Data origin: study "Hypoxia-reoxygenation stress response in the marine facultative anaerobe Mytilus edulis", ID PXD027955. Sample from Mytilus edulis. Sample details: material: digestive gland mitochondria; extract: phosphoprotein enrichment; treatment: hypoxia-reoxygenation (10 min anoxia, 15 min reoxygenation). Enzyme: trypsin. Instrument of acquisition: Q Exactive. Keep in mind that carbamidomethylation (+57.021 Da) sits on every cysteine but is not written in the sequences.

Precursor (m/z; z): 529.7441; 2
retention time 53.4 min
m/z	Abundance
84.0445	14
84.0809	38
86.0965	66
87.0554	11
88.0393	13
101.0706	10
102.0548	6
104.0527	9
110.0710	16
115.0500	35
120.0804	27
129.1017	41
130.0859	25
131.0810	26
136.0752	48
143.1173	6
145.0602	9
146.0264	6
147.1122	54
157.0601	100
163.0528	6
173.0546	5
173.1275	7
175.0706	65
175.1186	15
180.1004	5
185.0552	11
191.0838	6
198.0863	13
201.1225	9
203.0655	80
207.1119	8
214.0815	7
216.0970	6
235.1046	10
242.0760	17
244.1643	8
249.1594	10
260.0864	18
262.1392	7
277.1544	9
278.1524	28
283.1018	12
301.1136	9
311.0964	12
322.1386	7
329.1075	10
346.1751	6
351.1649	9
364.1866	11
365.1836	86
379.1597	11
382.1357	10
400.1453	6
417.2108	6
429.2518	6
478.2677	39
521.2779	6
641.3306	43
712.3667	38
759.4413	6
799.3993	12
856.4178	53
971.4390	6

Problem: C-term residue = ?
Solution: Lysine (K)

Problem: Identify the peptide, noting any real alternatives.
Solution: SDGSAYISMK
Assignment confidence: almost certain

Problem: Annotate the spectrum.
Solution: imm K-NH3 = 84.0809, imm L/I = 86.0965, imm D = 88.0393, imm M = 104.0527, y1-H2O = 129.1017, y1-NH3 = 130.0859, imm Y = 136.0752, GS internal = 145.0602, y1 = 147.1122, DG internal = 173.0546, IS-CO internal = 173.1275, a2 = 175.0706, b2-H2O = 185.0552, GSA-H2O internal = 198.0863, IS internal = 201.1225, b2 = 203.0655, AY-CO internal = 207.1119, GSA internal = 216.0970, AY internal = 235.1046, b3-H2O = 242.0760, YI-CO internal = 249.1594, b3 = 260.0864, YI internal = 277.1544, y2 = 278.1524, SAY internal = 322.1386, b4-H2O = 329.1075, YIS-H2O internal = 346.1751, YIS internal = 364.1866, y3 = 365.1836, GSAY internal = 379.1597, b5-H2O = 400.1453, y4 = 478.2677, y5 = 641.3306, y6 = 712.3667, y7 = 799.3993, y8 = 856.4178, y9 = 971.4390